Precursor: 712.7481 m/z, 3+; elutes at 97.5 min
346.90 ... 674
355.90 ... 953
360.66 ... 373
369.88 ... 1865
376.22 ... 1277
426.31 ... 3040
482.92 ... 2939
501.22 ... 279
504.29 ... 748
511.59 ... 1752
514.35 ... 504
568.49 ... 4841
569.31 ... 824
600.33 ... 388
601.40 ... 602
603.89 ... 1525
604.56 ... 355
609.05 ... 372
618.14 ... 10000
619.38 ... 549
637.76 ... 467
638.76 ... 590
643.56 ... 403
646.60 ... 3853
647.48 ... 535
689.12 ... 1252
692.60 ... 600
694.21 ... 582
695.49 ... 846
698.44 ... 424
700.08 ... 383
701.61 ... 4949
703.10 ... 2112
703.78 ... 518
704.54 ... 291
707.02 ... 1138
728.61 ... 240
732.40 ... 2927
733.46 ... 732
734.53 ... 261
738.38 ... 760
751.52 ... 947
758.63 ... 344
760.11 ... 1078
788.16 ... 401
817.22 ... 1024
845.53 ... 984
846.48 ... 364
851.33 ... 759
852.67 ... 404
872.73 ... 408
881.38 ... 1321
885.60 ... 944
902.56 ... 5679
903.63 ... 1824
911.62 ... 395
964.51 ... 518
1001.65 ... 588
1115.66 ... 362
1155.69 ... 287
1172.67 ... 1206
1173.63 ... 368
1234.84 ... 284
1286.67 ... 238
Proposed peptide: (+229.16)-AVNSHLLGNVGINNQK(+229.16) - 99%
Monoisotopic mass: 2135.2217 Da; Error: +0.4 ppm; Intensity explained: 70%; Bonds covered: 12 of 15; Source protein: Golgin-45 (BLZF1, Q9H2G9); Location: 305-320; Species: Homo sapiens; Measured neutral mass: 2135.222 Da; Residues the ladder does not order: A1-N3, S4-H5
Labelled peaks: 376.22 = y_1, 504.29 = y_2, 732.40 = y_4, 845.53 = y_5, 902.56 = y_6, 1001.65 = y_7, 1115.66 = y_8, 1172.67 = y_9, 643.56 = y_10 2+, 700.08 = y_11 2+, 514.35 = b_3, 738.38 = b_5, 369.88 = b_5 2+, 426.31 = b_6 2+, 964.51 = b_7, 482.92 = b_7 2+, 511.59 = b_8 2+, 568.49 = b_9 2+, 1234.84 = b_10, 618.14 = b_10 2+, 646.60 = b_11 2+, 703.10 = b_12 2+, 760.11 = b_13 2+, 817.22 = b_14 2+, 881.38 = b_15 2+, 600.33 = y_3-H2O, 707.02 = precursor-H2O 3+, 733.46 = y_4 isotope, 846.48 = y_5 isotope, 903.63 = y_6 isotope, 1173.63 = y_9 isotope

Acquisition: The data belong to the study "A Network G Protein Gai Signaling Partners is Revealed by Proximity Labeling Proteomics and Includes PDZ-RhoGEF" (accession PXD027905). The sample under study is from Homo sapiens. The protease here was trypsin. Data were collected with CID fragmentation on Orbitrap Fusion. The fragment scans are low resolution (about ±0.5 m/z).